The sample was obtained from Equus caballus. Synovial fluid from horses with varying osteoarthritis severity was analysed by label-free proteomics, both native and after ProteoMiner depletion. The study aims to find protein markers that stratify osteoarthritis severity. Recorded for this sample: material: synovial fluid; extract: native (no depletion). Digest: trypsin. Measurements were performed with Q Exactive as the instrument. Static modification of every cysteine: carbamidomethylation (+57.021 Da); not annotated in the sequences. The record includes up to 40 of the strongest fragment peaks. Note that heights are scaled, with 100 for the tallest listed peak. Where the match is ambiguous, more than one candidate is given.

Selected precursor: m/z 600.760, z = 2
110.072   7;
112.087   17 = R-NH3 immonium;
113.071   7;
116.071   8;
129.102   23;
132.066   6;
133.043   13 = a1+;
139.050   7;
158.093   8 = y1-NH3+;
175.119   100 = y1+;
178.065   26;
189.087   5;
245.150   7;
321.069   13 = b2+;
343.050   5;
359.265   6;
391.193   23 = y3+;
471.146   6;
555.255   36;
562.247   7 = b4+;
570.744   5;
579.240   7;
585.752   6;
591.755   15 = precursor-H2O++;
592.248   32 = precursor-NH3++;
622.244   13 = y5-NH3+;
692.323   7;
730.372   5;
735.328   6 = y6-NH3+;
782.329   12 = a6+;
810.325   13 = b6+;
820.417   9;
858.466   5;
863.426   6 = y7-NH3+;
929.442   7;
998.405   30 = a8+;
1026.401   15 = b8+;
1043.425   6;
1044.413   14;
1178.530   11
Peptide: CCKLPESER with a sodium ion in place of a proton (+21.982 Da); the site is not settled - 0.90